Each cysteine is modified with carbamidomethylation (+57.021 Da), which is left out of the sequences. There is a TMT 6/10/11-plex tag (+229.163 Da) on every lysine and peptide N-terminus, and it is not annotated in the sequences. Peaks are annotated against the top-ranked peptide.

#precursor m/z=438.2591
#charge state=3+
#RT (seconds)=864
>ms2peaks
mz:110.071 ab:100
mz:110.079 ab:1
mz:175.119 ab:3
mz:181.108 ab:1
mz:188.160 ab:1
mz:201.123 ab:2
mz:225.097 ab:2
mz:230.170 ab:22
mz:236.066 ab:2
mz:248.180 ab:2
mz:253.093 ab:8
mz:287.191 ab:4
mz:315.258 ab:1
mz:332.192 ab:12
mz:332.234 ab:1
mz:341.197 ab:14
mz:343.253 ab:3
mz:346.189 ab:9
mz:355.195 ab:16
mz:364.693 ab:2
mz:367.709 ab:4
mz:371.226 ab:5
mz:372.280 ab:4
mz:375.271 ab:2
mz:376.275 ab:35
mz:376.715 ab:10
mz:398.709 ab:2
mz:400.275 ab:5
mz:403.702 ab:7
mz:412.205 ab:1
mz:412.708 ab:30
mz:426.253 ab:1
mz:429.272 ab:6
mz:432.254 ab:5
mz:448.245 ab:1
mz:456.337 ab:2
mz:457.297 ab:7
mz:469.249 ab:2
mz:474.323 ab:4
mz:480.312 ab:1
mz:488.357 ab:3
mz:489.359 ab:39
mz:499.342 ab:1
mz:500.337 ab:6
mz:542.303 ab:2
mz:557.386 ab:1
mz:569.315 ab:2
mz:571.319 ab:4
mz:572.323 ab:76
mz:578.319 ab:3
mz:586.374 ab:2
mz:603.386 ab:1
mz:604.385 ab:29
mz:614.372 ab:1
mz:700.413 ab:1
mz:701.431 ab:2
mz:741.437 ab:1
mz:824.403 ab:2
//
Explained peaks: y(1) +K = 376.275, y(2) +L = 489.359, y(3) +D = 604.385, y(4) +H = 741.437, y(4)++ = 371.226, b(1) +G = 287.191, b(2) +L = 400.275, b(3) +G = 457.297, b(4) +D = 572.323, b(5)++ +H = 355.195, b(6) +D = 824.403, b(6)++ = 412.708, b(7)++ +L = 469.249, y(3)-H2O = 586.374, y(6)-H2O++ = 448.245, b(5)-H2O++ = 346.189, b(6)-H2O++ = 403.702, a(2) = 372.280, p-H2O+++ = 432.254, int(DH-CO) = 225.097, int(DH) = 253.093, imm H = 110.071, intact tag = 230.170
Hits:
#1 GLGDHDLK, 0.99
Modified residues: only the fixed ones
Formula: C52[13C]8H99N13[15N]2O17
Monoisotopic mass: 1311.7552 Da
Precursor error: +0.2 ppm
Neutral mass: 1311.755 Da
Residues the ladder does not order: none

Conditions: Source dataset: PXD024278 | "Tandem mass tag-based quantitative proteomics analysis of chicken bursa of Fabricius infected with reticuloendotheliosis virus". The sample material stems from Gallus gallus. Proteolysis was carried out with trypsin. Tandem mass spectra were obtained on Q Exactive Plus by means of HCD fragmentation.